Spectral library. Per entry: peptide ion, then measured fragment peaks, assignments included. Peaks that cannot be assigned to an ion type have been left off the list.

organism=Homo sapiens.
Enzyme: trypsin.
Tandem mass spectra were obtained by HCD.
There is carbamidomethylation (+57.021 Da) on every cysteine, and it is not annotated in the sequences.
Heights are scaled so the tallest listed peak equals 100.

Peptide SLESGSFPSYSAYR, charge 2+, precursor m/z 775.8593
117.066 2 int. SG-CO
120.081 17 imm F
136.076 5 imm Y
145.061 2 int. SG
158.092 4 y1-NH3
173.128 90 a2
175.119 10 y1
189.087 4 int. ES-CO
199.071 6 int. ES-H2O
201.123 48 b2
214.082 3 int. SGS-H2O
215.139 2 int. LE-CO
217.082 5 int. ES
232.093 3 int. SGS
235.107 2 int. SF
243.133 5 int. LE
312.155 3 b3-H2O
330.165 10 b3
338.182 2 y2
409.218 3 y3
422.202 3 y7^2
456.208 2 b5-H2O
496.251 9 y4
543.241 3 b6-H2O
561.254 2 b6
659.312 4 y5
690.306 2 b7-H2O
746.344 7 y6
825.392 3 y7-H2O
826.370 4 y7-NH3
843.397 100 y7
990.468 21 y8
1077.499 12 y9
1134.520 20 y10
1203.531 3 y11-H2O
1221.550 30 y11
1332.583 3 y12-H2O
1350.593 12 y12
Confidence: 0.99

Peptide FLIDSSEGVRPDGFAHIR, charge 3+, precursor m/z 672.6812
175.119 20 y1
199.180 7 int. LI-CO
201.124 7 int. ID-CO
227.176 2 int. LI
229.118 3 int. ID
233.165 100 a2
261.160 43 b2
288.203 3 y2
322.188 3 y5^2
425.261 2 y3
612.833 8 y11^2
677.353 3 y12^2
700.389 23 y6
720.871 8 y13^2
755.877 4 y14-NH3^2
764.386 32 y14^2
812.893 4 y15-H2O^2
813.389 6 y15-NH3^2
821.899 47 y15^2
869.936 5 y16-NH3^2
878.443 56 y16^2
912.469 10 y8
934.985 5 y17^2
Confidence: 0.99